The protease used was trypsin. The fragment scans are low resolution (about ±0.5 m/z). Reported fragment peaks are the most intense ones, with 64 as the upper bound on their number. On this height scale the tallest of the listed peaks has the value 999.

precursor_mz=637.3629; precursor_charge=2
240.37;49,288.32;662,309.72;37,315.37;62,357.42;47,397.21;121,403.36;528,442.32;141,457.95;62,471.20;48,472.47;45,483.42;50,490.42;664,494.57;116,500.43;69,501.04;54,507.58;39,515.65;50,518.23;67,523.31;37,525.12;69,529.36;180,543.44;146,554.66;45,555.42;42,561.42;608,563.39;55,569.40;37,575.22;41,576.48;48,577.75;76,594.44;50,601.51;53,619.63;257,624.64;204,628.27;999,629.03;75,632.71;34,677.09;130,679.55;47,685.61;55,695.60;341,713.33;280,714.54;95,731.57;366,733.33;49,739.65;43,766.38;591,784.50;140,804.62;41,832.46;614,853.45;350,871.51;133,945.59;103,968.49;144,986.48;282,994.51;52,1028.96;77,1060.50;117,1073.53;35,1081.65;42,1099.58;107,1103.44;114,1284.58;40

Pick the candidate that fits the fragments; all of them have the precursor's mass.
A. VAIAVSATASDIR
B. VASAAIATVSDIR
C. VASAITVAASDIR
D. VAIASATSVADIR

C, which is VASAITVAASDIR. How many b and y ions match? 11 for A, 10 for B, 16 for C and 8 for D.

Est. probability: 99%
Marked peaks:
288.32 y2
403.36 y3
490.42 y4
561.42 y5
731.57 y7
832.46 y8
945.59 y9
1103.44 y11
442.32 b5
713.33 b8
784.50 b9
871.51 b10
986.48 b11
1099.58 b12
240.37 b3-H2O
695.60 b8-H2O
766.38 b9-H2O
853.45 b10-H2O
968.49 b11-H2O
1081.65 b12-H2O
628.27 prec-H2O 2+